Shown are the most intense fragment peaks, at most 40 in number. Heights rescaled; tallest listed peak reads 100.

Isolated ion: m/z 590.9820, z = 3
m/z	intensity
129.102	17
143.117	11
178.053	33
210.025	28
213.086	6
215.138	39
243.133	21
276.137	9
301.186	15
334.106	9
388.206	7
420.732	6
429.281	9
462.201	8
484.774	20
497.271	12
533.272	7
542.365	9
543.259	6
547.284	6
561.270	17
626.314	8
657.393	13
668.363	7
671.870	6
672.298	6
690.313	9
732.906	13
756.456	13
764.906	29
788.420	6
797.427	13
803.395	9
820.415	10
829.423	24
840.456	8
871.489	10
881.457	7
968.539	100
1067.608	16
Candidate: IEGEM[Oxidation]KVPDVDIKGPK
P(correct): 99%
Chemical formula: C77H131N19O26S
Monoisotopic mass: 1769.9233 Da
Intensity explained: 71%
Backbone bonds with an ion: 11 of 15
Precursor neutral mass: 1769.924 Da
Peak assignments: 129.102: y(1)-H2O+, 213.086: internal-PD, 215.138: a(2)+, 243.133: b(2)+, 276.137: internal-M[Oxidation]K, 301.186: y(3)+, 334.106: internal-GEM[Oxidation], 429.281: y(4)+, 462.201: internal-GEM[Oxidation]K, 484.774: y(9)++, 542.365: y(5)+, 657.393: y(6)+, 668.363: internal-PDVDIK, 671.870: y(12)++, 732.906: y(14)-CH4SO++, 756.456: y(7)+, 764.906: y(14)++, 797.427: y(15)-CH4SO++, 803.395: b(7)+, 820.415: y(15)-H2O++, 829.423: y(15)++, 871.489: y(8)+, 968.539: y(9)+, 1067.608: y(10)+

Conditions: In terms of species, the sample is from Mus musculus. Proteins were subjected to digestion with trypsin. Instrument = Orbitrap Eclipse; fragmentation = HCD.